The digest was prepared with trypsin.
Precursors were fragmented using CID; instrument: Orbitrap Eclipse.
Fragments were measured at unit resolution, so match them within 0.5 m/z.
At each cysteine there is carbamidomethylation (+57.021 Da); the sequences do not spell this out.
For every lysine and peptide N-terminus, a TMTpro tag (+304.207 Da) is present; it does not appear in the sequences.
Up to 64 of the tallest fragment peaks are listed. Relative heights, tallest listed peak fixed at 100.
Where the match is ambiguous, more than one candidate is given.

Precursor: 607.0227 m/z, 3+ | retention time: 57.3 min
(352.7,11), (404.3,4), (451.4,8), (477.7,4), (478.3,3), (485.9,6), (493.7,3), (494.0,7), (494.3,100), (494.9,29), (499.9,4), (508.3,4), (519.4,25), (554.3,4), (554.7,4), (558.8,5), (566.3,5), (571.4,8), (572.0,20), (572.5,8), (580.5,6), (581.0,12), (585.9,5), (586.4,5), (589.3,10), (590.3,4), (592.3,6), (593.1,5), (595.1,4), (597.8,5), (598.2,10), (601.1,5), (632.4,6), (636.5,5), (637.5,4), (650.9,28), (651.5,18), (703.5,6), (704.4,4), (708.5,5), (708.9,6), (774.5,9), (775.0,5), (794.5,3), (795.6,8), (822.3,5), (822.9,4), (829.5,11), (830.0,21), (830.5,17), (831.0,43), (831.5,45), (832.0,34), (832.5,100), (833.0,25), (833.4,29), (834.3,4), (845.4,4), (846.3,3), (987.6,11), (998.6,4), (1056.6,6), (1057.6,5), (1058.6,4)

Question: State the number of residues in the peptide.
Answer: The peptide has 11 residues.

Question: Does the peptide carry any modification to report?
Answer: No modification to report.

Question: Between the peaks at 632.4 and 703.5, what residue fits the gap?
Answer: Delta = 71.1; match: alanine (A) (residue mass 71.0).

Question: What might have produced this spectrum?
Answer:
1. VDLAEPGEKPR (confidence 99%)

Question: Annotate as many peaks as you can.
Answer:
y3²⁺ or b4²⁺ 352.7
b1 404.3
b2 519.4
b3 632.4
y9²⁺ 650.9
b4 703.5
y10²⁺ 708.5
b9²⁺ 774.5
b5 832.5
y6 987.6

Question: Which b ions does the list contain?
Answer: b1, b2, b3, b4, b5 and b9.

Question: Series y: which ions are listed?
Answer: y6, y9 and y10.

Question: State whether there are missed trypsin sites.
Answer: Missed cleavages: none.

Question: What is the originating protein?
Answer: Inosine-5'-monophosphate dehydrogenase (KY5_7226, A0A291QL94), residues 207 to 217.